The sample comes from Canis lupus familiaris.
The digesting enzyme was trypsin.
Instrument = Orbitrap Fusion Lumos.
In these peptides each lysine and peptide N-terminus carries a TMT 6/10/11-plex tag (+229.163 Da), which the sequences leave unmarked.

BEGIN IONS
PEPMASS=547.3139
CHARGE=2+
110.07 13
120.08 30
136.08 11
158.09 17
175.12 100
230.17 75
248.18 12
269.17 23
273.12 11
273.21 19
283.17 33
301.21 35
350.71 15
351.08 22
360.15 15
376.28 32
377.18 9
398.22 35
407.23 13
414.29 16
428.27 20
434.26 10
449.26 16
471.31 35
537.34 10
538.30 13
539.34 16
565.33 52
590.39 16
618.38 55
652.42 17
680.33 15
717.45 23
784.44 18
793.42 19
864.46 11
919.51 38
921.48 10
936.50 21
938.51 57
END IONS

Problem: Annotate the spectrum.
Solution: 120.08 [imm F], 158.09 [y1-17], 175.12 [y1], 230.17 [whole tag], 273.12 [y2-17], 273.21 [a1], 301.21 [b1], 360.15 [y3-17], 377.18 [y3], 414.29 [b2], 471.31 [b3], 538.30 [precursor-18^2], 590.39 [a4], 618.38 [b4], 680.33 [y6], 717.45 [b5], 793.42 [y7], 919.51 [b7]

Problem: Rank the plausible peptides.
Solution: ALGFVSDR, 99%

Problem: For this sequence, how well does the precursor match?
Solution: Error in ppm: +0.2 (calculated m/z 547.3138).

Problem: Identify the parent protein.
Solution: DNA-directed RNA polymerase subunit beta (POLR2B, A0A8I3NPE6), residues 426 to 433.

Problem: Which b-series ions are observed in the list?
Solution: b1, b2, b3, b4, b5 and b7.